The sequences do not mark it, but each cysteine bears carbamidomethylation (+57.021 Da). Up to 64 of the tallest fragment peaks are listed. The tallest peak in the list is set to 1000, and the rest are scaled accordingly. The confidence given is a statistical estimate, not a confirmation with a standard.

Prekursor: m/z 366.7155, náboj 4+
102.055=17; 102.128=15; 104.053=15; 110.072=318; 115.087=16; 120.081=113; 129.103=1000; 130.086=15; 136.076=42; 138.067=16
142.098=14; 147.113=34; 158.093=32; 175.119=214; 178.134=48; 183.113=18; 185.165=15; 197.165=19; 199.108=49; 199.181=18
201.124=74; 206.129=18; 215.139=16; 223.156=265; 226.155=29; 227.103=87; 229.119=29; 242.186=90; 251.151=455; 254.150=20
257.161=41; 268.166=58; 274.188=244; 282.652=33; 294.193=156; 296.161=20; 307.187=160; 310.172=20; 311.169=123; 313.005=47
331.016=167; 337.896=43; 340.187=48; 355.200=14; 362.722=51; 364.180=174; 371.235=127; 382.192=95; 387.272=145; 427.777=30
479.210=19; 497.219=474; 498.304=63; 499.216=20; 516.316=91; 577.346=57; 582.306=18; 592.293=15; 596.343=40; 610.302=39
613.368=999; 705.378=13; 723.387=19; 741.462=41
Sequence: HLMDLLKPELVR, 99%
Mods: none
Error: -0.1 ppm
Share of listed intensity explained: 68%
Protein's organism: Homo sapiens
Precursor neutral mass: 1462.833 Da
Order taken from the database: H1-L2
Ion assignments:
y5: 613.368
b4: 497.219
b2: 251.151
immonium H: 110.072
a2: 223.156
y2: 274.188
y1: 175.119
b3-H2O: 364.180
y5 2+: 307.187
y3: 387.272
y6 2+: 371.235
b3: 382.192
y4: 516.316
int. LK: 242.186
int. PE: 227.103
int. DL-CO: 201.124
y4-H2O: 498.304
y6-NH3 2+: 362.722
int. PE-CO: 199.108
int. PEL: 340.187
y2-NH3: 257.161
y6: 741.462
y5-NH3: 596.343
b5: 610.302
y1-NH3: 158.093
y7 2+: 427.777
int. DL: 229.119
int. KP: 226.155
b4-H2O: 479.210
b6: 723.387
a5: 582.306
immonium E: 102.055
immonium M: 104.053
b5-H2O: 592.293
int. KPE: 355.200
b6-H2O: 705.378

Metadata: This sample is of Homo sapiens origin. The sample: material: kidney tissue; method: LC-MS/MS, Q Exactive HF. Proteolysis: trypsin. The spectra were recorded with HCD fragmentation.